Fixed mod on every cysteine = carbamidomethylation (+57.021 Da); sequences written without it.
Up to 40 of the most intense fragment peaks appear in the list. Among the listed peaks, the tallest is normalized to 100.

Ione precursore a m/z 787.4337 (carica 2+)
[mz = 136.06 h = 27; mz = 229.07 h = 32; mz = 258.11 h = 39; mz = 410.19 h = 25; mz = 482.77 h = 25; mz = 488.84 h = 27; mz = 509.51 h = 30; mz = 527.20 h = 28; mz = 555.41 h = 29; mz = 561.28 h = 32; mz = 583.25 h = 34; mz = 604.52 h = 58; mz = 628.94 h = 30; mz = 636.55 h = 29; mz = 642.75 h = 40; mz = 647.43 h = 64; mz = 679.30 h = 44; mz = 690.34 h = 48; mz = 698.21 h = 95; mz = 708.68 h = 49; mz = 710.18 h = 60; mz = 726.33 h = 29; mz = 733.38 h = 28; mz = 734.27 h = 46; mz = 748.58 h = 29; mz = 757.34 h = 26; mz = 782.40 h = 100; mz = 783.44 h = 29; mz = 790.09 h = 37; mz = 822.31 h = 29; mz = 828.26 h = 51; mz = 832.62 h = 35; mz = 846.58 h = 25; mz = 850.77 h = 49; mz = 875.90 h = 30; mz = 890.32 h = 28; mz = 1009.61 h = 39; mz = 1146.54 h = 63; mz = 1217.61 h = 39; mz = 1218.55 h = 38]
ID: SVAVAHNIPVWQPR
Estimated confidence: fairly high
Runners-up: n/a
PTMs: none | Precursor error: +0.2 ppm | Cleavages seen: 6 of 13 | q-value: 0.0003 | Organism: Trichodesmium erythraeum
Peak assignments:
258.11 b3
410.19 b5-H2O
679.30 b7
782.40 y6
783.44 y6+i
1009.61 y8
1146.54 y9
1217.61 y10

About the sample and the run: This one is from Trichodesmium erythraeum IMS101. Conditions of this sample: strain: IMS101. Digestion: trypsin. The instrument used was Orbitrap Fusion. Fragment m/z values are accurate only to about 0.5.